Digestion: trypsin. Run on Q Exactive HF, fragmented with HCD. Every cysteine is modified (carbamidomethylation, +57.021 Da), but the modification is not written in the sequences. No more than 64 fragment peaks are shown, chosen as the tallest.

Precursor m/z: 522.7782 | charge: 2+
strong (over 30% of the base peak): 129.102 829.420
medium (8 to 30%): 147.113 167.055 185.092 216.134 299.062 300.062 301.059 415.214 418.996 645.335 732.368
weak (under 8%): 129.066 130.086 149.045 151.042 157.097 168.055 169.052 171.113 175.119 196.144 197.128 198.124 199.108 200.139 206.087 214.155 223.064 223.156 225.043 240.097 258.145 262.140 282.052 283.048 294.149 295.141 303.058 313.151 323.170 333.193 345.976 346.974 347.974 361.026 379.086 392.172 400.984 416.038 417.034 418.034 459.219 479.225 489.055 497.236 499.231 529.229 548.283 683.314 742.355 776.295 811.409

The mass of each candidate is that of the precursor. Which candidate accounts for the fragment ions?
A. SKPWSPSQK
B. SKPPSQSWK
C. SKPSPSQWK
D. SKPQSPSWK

The answer is C.

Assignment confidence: near certain, 99%
Assignments: 147.113: y1; 333.193: y2; 548.283: y4; 645.335: y5; 323.170: y5++; 732.368: y6; 829.420: y7; 415.214: y7++; 216.134: b2; 129.102: y1-H2O; 130.086: y1-NH3; 811.409: y7-H2O; 198.124: b2-H2O; 199.108: b2-NH3; 295.141: PSQ-H2O internal; 313.151: PSQ internal; 497.236: PSPSQ internal; 499.231: PSQW internal; 683.314: PSPSQW internal